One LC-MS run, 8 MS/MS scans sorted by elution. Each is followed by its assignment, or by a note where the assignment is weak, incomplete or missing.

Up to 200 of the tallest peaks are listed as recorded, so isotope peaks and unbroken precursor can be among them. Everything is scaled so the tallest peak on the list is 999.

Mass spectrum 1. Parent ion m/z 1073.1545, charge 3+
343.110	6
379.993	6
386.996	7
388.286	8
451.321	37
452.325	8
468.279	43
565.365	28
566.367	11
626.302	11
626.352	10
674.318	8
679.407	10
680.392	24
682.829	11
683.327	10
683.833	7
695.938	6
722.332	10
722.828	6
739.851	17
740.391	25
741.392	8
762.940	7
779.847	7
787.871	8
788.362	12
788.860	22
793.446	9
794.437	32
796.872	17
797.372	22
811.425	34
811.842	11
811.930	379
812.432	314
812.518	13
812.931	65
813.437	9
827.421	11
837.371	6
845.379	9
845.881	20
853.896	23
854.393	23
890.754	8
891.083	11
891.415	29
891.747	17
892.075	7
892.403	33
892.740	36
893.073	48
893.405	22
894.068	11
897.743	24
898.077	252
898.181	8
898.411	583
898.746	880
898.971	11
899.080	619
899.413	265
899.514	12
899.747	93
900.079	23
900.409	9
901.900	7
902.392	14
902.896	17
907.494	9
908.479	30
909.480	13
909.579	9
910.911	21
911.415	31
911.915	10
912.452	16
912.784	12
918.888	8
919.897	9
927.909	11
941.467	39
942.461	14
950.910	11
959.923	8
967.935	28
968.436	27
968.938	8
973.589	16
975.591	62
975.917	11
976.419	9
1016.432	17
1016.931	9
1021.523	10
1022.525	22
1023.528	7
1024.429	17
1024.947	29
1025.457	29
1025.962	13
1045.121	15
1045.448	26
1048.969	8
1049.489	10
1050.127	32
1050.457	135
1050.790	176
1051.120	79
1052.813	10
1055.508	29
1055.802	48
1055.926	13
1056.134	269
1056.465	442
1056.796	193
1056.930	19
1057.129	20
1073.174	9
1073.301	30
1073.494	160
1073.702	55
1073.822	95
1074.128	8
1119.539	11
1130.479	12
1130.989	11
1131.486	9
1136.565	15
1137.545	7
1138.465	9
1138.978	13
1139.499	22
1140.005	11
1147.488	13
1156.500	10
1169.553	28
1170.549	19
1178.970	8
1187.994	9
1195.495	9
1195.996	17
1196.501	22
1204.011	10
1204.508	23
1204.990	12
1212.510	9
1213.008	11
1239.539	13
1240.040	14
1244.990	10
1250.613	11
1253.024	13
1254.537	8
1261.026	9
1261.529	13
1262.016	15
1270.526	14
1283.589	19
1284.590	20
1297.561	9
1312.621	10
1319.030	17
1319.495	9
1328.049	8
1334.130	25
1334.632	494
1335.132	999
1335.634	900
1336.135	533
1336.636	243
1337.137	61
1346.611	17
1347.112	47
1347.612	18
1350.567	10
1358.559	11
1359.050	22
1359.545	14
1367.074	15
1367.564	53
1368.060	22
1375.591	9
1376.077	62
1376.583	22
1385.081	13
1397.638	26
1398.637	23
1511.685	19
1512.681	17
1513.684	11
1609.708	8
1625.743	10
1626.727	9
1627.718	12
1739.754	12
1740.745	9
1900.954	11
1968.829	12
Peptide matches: unidentified
Neutral mass: 3216.442 Da

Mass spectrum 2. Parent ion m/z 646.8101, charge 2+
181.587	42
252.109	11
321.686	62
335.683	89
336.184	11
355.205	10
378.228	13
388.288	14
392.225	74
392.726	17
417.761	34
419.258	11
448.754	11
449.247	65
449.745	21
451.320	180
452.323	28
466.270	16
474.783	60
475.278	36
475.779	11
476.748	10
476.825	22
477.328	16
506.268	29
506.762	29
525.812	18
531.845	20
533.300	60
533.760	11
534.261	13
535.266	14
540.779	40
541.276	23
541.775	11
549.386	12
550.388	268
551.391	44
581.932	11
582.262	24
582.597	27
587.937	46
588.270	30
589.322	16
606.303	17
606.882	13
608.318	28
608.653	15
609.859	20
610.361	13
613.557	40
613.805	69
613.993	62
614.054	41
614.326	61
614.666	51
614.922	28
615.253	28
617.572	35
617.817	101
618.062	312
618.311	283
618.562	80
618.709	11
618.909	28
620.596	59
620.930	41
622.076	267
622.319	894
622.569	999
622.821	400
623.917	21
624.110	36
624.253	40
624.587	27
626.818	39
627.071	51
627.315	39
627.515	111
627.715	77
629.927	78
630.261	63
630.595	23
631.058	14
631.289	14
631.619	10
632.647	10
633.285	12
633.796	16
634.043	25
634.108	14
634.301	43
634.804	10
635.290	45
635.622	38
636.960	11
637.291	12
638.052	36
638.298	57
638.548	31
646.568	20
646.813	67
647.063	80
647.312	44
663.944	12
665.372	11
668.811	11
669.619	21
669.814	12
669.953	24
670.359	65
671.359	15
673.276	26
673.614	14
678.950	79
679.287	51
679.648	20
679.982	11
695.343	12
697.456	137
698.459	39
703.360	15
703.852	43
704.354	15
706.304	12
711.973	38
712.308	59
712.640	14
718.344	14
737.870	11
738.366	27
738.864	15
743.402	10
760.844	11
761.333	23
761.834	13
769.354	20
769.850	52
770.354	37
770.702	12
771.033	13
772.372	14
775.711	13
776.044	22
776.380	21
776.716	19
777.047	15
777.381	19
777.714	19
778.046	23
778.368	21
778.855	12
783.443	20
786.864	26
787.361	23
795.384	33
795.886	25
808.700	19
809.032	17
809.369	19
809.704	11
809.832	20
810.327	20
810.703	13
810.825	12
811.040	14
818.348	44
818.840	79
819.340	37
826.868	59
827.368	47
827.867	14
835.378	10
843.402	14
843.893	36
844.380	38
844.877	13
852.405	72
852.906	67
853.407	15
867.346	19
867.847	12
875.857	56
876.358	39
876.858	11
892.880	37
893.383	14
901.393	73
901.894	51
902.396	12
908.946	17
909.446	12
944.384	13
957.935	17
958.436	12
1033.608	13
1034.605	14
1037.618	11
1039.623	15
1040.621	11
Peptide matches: no confident match
Neutral mass: 1291.606 Da

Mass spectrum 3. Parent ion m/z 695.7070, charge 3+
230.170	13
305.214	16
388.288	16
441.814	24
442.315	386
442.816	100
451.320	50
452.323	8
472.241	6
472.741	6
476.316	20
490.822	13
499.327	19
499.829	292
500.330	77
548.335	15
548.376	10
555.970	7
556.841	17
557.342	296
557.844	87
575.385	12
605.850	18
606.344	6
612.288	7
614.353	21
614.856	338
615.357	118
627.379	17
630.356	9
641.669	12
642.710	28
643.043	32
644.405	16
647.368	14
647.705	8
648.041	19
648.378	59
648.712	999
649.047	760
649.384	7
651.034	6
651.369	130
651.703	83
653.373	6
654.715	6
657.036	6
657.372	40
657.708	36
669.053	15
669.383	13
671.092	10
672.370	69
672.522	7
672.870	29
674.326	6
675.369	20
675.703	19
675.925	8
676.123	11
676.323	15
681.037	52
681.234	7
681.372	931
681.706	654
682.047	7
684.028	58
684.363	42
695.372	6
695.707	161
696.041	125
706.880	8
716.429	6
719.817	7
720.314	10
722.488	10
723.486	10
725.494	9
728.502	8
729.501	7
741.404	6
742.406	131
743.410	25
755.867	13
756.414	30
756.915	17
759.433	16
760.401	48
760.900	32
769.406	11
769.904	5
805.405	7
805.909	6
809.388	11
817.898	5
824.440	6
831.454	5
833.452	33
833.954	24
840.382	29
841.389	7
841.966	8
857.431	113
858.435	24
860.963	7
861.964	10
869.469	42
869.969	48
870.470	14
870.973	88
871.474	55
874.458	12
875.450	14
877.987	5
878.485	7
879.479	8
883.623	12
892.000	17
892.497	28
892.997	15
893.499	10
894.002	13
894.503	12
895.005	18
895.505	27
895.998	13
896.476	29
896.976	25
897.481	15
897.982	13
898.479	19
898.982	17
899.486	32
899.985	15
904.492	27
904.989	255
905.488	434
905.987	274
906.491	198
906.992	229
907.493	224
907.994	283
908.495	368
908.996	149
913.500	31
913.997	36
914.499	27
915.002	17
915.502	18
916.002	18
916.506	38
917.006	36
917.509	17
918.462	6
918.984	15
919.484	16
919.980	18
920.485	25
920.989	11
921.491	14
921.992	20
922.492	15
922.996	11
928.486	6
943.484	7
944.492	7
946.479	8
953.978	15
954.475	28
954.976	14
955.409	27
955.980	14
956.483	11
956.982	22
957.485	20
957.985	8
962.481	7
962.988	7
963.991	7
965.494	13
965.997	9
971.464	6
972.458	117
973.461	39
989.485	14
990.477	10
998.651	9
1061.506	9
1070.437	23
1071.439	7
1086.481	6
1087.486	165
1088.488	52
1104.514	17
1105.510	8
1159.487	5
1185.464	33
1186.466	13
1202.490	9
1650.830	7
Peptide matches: unknown
Neutral mass: 2084.099 Da

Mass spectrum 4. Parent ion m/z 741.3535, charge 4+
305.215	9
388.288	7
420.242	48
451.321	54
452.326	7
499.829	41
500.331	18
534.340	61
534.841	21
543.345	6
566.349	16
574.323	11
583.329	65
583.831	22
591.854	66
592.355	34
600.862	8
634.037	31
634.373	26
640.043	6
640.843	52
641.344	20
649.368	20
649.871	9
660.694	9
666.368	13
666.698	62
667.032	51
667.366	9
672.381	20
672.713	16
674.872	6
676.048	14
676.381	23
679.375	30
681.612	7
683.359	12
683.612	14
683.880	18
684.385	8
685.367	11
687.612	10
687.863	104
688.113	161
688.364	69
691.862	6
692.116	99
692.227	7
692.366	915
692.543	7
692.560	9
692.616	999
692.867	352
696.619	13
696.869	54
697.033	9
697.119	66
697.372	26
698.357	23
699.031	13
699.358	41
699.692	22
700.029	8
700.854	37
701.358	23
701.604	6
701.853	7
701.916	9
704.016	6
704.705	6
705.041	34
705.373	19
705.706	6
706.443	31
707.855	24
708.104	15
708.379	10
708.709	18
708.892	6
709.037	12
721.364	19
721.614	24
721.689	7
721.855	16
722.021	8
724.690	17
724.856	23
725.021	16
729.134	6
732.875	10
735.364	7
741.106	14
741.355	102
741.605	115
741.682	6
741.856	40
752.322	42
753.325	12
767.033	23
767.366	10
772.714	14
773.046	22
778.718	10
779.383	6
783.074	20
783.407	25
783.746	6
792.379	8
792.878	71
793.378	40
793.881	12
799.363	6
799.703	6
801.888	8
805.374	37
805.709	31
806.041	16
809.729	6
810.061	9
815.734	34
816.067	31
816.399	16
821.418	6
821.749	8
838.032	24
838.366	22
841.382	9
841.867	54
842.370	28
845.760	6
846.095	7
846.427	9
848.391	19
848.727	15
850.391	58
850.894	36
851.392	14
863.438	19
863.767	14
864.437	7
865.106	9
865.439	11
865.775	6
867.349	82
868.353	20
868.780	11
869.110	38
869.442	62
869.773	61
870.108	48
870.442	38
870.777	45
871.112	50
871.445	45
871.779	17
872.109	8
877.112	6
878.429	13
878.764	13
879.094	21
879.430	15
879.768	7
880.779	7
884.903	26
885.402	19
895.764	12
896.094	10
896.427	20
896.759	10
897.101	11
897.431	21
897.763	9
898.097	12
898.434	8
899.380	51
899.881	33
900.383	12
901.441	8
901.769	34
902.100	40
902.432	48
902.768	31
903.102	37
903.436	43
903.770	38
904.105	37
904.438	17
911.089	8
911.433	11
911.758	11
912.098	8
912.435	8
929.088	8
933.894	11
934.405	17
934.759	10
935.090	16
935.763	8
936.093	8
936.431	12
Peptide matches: unassigned
Neutral mass: 2961.385 Da

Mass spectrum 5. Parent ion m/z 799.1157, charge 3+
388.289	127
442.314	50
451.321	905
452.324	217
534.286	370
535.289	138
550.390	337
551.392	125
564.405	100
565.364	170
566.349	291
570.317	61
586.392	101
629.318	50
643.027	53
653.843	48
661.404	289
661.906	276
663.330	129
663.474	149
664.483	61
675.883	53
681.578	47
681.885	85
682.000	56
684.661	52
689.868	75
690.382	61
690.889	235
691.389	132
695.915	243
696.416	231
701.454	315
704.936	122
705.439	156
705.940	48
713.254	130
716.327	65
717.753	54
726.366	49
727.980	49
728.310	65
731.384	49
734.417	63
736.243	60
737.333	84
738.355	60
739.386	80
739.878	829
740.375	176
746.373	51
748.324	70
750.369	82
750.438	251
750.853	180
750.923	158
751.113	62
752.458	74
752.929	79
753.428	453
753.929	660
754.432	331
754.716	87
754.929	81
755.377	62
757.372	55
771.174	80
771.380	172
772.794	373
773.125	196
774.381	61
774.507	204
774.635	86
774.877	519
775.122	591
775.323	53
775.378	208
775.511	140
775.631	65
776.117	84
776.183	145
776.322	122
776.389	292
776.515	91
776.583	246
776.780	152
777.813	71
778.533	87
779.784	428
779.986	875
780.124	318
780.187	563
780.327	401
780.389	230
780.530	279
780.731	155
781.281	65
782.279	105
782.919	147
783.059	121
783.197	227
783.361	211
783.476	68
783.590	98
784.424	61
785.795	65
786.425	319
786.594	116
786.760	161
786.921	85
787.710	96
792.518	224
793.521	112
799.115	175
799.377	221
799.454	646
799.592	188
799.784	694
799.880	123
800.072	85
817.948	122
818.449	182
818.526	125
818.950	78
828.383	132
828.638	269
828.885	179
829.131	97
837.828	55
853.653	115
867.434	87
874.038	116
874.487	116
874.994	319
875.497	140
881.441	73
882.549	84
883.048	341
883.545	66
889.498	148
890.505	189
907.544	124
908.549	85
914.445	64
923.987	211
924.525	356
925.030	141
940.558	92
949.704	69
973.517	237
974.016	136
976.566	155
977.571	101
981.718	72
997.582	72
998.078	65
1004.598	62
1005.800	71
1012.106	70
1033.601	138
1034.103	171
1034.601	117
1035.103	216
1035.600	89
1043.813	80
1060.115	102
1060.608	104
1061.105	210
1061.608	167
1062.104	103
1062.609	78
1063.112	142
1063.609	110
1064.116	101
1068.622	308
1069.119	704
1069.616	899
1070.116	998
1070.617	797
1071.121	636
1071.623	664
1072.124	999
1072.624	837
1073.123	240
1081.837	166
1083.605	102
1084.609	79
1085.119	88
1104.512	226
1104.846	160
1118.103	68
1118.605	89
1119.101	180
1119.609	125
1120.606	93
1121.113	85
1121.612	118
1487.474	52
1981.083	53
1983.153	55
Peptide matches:
1) [TMTpro]-NDELIK[TMTpro]S[Phospho]DEIVK[TMTpro]	0.99
Elemental formula: C84[13C]21H179N18[15N]6O35P | Explained intensity: 19% | Protein's organism: Plasmodium falciparum | Neutral mass: 2394.325 Da | Order taken from the database: N1-D2
Interpreted peaks: y1 (451.32); y1 iso1 (452.32); b2 (534.29); b2 iso1 (535.29); y2 (550.39); y2 iso1 (551.39); b6++ (661.40); b6++ iso1 (661.91); b3 (663.33); y3 (663.47); y3 iso1 (664.48); b7-H3PO4++ (695.92); b7-H3PO4++ iso1 (696.42); y7-H3PO4++ (704.94); y7-H3PO4++ iso1 (705.44); y7-H3PO4++ iso2 (705.94); b8-H3PO4++ (753.43); y7++ (753.93); y7++ iso1 (754.43); y7++ iso2 (754.93); y4-H2O (774.51); y4 (792.52); y4 iso1 (793.52); precursor+++ (799.12); b9-H3PO4++ (817.95); b9-H3PO4++ iso1 (818.45); b9-H3PO4++ iso2 (818.95); b10-H3PO4++ (874.49); y10-H3PO4++ (882.55); b5 (889.50); y5 (907.54); y5 iso1 (908.55); y6-H3PO4 (976.57); y6-H3PO4 iso1 (977.57)

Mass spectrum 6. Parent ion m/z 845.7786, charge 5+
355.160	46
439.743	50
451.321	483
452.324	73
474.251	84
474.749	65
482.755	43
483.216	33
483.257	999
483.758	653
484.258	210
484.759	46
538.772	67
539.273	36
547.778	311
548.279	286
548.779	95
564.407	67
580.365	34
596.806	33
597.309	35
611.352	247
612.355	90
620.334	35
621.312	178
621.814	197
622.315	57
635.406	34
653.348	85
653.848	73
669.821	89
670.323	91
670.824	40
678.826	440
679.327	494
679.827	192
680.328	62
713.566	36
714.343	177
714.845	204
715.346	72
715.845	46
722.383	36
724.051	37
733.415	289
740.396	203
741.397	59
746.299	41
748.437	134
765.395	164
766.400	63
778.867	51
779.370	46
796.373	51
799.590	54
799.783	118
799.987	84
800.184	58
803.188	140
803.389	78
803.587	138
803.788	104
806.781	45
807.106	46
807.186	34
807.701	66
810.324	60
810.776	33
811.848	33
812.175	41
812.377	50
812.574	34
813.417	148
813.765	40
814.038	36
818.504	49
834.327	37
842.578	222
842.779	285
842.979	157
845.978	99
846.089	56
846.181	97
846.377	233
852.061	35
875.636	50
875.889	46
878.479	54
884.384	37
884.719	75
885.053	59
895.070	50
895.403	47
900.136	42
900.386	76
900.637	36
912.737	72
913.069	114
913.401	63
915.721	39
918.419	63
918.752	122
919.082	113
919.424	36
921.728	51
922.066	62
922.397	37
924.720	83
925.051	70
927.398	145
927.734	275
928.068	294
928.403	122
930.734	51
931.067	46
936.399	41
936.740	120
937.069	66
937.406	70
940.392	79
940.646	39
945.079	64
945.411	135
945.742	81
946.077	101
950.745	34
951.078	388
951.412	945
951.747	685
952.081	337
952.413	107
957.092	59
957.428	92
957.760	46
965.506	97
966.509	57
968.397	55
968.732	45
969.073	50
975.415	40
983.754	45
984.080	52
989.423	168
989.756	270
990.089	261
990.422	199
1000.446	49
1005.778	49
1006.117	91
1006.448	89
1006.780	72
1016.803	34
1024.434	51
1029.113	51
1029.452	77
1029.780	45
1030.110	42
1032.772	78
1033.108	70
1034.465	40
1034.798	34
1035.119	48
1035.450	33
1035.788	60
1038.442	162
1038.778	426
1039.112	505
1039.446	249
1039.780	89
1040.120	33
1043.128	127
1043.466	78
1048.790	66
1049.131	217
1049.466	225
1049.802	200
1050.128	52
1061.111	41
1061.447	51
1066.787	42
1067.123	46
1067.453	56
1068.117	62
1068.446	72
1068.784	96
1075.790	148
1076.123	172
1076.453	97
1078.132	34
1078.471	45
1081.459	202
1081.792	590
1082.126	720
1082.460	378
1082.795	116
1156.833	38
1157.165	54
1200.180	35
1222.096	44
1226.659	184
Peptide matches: not identified
Neutral mass: 4223.857 Da

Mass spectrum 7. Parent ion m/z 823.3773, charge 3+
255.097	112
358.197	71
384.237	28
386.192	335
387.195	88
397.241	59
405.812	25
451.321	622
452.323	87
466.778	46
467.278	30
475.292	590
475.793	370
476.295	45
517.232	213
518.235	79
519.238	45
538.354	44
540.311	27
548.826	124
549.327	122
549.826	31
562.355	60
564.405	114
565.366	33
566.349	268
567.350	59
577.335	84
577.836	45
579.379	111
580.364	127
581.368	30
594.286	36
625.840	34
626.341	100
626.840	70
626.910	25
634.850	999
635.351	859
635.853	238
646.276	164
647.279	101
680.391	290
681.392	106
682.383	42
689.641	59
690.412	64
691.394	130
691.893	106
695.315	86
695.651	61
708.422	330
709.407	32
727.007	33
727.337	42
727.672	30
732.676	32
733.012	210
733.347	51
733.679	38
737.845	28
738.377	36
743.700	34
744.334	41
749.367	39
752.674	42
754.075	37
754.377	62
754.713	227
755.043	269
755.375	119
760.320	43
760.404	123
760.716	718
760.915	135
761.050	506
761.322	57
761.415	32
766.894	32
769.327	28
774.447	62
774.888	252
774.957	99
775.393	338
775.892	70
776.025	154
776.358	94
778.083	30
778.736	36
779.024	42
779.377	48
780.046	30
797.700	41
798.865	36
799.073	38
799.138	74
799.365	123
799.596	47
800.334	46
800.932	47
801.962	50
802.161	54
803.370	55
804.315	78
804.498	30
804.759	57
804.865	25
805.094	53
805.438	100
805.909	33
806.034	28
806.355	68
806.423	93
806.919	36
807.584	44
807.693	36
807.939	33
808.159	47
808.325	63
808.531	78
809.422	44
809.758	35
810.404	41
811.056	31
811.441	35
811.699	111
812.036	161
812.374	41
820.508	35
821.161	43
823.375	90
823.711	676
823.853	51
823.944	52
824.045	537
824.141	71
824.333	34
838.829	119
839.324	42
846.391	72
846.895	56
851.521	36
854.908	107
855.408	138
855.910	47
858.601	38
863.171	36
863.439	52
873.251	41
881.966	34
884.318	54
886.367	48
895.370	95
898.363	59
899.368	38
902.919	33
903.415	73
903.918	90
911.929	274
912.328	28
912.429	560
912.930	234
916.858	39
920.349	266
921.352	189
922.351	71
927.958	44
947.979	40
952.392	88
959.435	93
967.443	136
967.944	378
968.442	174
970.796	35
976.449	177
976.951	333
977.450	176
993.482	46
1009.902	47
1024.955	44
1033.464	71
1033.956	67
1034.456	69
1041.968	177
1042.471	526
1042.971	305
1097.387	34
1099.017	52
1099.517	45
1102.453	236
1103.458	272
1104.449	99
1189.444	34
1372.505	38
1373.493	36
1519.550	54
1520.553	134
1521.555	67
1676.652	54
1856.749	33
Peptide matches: unidentified
Neutral mass: 2467.110 Da

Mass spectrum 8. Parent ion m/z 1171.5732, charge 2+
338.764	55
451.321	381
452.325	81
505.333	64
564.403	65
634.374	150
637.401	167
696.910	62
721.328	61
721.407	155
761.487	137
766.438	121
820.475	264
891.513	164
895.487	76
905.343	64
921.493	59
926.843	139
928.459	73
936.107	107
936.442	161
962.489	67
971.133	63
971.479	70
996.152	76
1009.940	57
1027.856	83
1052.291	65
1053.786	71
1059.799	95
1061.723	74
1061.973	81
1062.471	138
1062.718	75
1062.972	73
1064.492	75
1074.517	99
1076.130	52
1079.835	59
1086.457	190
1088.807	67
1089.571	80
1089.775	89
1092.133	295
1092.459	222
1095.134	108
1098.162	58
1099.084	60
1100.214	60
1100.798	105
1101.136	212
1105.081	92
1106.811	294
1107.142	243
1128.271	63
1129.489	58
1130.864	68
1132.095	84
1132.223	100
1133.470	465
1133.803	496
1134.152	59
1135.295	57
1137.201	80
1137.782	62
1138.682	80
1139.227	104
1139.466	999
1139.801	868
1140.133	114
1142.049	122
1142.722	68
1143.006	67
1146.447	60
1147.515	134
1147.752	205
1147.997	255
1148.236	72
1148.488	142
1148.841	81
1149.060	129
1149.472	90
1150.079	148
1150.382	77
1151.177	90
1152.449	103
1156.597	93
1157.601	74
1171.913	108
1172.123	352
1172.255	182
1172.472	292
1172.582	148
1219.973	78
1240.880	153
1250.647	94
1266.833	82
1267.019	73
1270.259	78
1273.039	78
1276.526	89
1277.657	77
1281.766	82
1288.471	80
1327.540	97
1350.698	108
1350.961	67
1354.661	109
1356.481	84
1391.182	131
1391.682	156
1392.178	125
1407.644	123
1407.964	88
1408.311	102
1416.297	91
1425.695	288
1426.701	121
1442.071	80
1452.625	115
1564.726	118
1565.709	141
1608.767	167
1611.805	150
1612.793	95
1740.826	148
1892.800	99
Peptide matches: unidentified
Neutral mass: 2341.132 Da

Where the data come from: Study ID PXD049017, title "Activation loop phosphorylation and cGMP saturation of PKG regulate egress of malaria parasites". The sample derives from Plasmodium falciparum 3D7. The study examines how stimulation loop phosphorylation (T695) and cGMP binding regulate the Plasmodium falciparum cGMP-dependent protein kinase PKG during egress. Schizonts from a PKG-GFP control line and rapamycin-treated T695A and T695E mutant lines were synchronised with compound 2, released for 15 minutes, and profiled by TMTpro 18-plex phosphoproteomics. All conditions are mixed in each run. Sample conditions: strain: 3D7; material: schizonts; treatment: compound 2 for 2 h then washout for 15 min; extract: phosphopeptides (SMOAC TiO2 and Fe-NTA), high pH reversed-phase fraction; tmt mix: PKG-GFP control, pkg T695A and pkg T695E lines (rapamycin treated), 3 biological x 2 technical replicates; fraction: 4. Digestion: trypsin. Which instrument and fragmentation? Orbitrap Eclipse and CID.